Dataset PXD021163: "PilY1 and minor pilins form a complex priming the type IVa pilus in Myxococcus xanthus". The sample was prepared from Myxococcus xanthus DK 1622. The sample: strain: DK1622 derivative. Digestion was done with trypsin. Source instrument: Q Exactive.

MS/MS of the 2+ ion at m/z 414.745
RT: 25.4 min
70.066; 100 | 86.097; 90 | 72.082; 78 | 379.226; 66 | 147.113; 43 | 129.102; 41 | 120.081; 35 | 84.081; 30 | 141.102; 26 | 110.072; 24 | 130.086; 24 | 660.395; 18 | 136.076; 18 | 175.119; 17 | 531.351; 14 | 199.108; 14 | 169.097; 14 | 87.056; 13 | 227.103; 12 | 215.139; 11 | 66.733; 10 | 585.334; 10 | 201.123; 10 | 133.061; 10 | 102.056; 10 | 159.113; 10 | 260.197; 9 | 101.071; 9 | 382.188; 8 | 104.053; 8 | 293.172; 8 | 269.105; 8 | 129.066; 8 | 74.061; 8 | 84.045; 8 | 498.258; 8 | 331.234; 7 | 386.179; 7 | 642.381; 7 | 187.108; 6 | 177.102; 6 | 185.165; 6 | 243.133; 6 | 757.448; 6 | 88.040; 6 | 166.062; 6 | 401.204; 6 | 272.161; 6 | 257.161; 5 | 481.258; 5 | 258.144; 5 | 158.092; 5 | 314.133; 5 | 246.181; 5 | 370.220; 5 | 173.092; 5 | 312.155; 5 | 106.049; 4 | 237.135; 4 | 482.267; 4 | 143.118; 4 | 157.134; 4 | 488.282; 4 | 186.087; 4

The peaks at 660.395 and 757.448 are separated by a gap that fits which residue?
The spacing of 97.053 matches proline (P), whose residue mass is 97.053.

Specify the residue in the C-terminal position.
K, that is, lysine.

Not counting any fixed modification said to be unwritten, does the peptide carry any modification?
No, there is none to report.

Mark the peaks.
70.07 (P immonium) | 86.10 (L/I immonium) | 379.23 (y7²⁺) | 147.11 (y1) | 129.10 (y1-H2O) | 84.08 (K-NH3 immonium) | 141.10 (a2) | 130.09 (y1-NH3) | 660.40 (y6) | 531.35 (y5) | 199.11 (int. PE-CO) | 169.10 (b2) | 227.10 (int. PE) | 201.12 (int. SI) | 102.06 (E immonium) | 260.20 (y2) | 84.05 (E-H2O immonium) | 498.26 (b5) | 331.23 (y3) | 642.38 (y6-H2O) | 757.45 (y7) | 401.20 (int. ESIA) | 272.16 (int. SIA) | 314.13 (int. PES) | 370.22 (y7-H2O²⁺)

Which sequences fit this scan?
APESIAIK - 0.99

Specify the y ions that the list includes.
y1, y2, y3, y5, y6 and y7.

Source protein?
Amino acid adenyltransferase (MXAN_4305, Q1D4E3), residues 14 to 21.

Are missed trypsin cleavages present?
No site was missed.